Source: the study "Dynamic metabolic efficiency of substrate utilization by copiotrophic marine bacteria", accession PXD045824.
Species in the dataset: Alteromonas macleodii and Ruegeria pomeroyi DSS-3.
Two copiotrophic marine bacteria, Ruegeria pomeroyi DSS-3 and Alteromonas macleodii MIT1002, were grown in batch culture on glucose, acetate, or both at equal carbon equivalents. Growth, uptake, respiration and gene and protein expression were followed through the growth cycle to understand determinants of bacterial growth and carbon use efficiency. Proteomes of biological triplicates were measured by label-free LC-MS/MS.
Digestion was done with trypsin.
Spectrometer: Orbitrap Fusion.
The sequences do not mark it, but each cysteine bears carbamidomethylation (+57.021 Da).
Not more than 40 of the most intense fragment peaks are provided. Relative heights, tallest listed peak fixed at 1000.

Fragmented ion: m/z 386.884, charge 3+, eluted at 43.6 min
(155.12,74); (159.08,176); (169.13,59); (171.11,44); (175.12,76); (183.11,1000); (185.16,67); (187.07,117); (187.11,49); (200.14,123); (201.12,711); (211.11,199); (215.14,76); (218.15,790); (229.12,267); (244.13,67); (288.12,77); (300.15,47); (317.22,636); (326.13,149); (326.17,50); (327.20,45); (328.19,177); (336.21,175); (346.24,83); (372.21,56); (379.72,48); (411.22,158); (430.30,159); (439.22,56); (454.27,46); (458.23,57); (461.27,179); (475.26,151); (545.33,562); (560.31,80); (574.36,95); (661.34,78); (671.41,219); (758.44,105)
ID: TGELSPIDKAK - 99%
Mods: none
Bond coverage: 8 of 10
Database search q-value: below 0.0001
Species: Ruegeria pomeroyi
Ions assigned:
m/z 159.08: b2
m/z 200.14: y2-H2O
m/z 201.12: y2-NH3
m/z 218.15: y2
m/z 288.12: b3
m/z 300.15: int(GEL)
m/z 326.17: int(PID)
m/z 327.20: y6-H2O^2+
m/z 336.21: y6^2+
m/z 346.24: y3
m/z 379.72: y7^2+
m/z 454.27: int(PIDK)
m/z 461.27: y4
m/z 574.36: y5
m/z 671.41: y6
m/z 758.44: y7